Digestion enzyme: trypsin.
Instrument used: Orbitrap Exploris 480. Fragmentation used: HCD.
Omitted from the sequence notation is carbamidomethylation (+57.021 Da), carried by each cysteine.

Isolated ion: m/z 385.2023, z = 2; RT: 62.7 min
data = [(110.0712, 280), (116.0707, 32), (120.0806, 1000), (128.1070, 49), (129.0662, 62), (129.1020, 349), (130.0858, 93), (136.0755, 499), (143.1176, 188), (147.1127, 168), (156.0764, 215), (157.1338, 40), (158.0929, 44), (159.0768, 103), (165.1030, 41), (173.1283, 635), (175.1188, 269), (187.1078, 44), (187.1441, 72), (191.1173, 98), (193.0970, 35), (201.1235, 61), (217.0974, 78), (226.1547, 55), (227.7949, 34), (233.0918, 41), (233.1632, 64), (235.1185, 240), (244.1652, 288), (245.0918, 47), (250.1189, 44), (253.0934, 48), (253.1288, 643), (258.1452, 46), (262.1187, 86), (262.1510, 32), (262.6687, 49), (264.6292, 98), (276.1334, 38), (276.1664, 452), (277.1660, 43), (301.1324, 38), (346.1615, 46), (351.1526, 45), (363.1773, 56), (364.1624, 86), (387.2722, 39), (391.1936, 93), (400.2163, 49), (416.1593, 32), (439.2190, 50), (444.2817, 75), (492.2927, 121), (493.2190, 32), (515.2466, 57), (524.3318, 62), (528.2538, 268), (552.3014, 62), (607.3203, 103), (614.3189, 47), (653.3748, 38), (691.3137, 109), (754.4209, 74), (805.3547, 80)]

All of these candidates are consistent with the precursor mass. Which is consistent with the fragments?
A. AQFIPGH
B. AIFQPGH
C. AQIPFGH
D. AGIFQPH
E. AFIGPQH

D, sequence AGIFQPH.

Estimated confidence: very likely, 85%
Fragment assignments:
| m/z | ion |
|---|---|
| 120.08 | imm F |
| 253.13 | y2 |
| 110.07 | imm H |
| 528.25 | y4 |
| 235.12 | y2-H2O |
| 156.08 | y1 |
| 264.63 | y4++ |
| 364.16 | y3-NH3 |
| 129.07 | b2 |
| 363.18 | y3-H2O |
| 614.32 | b6 |